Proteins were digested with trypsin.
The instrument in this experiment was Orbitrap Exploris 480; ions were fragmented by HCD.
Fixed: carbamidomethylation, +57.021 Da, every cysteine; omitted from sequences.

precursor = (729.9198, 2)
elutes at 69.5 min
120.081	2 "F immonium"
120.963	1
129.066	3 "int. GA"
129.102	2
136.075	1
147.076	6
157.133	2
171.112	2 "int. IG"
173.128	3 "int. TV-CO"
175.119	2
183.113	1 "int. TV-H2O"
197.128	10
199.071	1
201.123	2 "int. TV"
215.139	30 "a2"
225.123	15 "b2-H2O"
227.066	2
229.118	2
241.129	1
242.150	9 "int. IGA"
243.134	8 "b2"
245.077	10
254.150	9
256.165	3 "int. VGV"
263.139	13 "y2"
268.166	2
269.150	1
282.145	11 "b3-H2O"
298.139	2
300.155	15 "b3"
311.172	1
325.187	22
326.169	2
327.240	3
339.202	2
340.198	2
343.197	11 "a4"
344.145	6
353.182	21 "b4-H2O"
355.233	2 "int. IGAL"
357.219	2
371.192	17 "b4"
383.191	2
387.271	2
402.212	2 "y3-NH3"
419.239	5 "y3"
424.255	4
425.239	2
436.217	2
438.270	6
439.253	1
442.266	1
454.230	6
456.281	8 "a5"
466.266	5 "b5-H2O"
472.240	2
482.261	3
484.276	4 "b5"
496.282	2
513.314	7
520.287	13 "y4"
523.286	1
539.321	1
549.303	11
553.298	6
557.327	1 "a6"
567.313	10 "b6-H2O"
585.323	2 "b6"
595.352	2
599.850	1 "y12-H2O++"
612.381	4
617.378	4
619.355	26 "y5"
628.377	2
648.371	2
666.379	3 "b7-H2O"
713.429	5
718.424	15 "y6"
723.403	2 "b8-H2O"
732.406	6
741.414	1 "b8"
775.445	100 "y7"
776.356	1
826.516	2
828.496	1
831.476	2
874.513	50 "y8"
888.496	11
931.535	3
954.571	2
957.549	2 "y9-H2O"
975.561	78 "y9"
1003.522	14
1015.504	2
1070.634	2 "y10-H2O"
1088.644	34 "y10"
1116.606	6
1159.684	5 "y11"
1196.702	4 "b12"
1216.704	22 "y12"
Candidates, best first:
1. EIGALTVGVVTRPF (prob. 0.50)
2. ELGALTVGVVTRPF (prob. 0.50)
Mass alone cannot separate the I and L versions.
Observed mass: 1457.825 Da